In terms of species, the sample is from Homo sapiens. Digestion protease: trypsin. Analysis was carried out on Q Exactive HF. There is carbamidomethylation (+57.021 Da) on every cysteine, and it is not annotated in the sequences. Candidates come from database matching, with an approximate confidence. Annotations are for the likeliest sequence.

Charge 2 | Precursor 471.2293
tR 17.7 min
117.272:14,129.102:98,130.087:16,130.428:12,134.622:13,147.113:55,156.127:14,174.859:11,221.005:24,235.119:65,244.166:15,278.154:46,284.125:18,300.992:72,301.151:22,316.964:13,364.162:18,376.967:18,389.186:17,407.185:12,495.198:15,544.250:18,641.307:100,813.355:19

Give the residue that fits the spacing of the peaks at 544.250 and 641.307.
Peak-to-peak difference 97.057; matches proline (P), residue mass 97.053.

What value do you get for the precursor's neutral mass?
940.444 Da, where the mass equals 2 times (m/z − 1.00728).

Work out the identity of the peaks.
147.113: y1 +K
278.154: y2 +M
544.250: y4 +HE
641.307: y5 +P
813.355: y7 +GD
407.185: y7^2+
301.151: b3 +KGD
129.102: y1-H2O
130.087: y1-NH3
389.186: y3-H2O
284.125: b3-NH3
235.119: internal PH
364.162: internal PHE
495.198: internal PHEM

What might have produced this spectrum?
KGDPHEMK (very strong)